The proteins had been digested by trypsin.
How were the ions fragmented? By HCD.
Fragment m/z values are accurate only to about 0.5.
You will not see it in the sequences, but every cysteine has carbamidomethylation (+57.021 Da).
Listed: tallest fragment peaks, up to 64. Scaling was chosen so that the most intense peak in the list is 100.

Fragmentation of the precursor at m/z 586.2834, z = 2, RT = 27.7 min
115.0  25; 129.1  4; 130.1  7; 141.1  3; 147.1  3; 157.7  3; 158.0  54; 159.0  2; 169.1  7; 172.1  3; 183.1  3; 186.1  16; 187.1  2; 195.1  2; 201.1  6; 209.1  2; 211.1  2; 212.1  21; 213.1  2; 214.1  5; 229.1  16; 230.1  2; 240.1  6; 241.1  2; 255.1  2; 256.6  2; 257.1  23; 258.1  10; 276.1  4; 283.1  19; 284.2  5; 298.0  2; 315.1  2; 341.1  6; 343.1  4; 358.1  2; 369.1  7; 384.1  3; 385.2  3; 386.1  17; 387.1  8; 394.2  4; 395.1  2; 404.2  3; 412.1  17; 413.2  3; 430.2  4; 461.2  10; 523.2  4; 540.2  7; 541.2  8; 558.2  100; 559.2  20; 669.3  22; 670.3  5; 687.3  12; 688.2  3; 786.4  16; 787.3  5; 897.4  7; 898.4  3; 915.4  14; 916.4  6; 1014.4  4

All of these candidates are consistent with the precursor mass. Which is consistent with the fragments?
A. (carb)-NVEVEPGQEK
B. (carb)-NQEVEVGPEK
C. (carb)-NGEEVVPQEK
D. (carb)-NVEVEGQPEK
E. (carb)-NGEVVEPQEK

The answer is A, (carb)-NVEVEPGQEK.

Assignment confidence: probable
Annotation: 129.1 y1-H2O, 147.1 y1, 158.0 b1, 229.1 a2, 240.1 b2-NH3, 257.1 b2, 276.1 y2, 358.1 a3, 369.1 b3-NH3, 386.1 b3, 404.2 y3, 461.2 y4, 540.2 y5-H2O, 541.2 y5-NH3, 558.2 y5, 559.2 y5 M+1, 669.3 y6-H2O, 687.3 y6, 688.2 y6 M+1, 786.4 y7, 787.3 y7 M+1, 897.4 y8-H2O, 915.4 y8, 916.4 y8 M+1, 1014.4 y9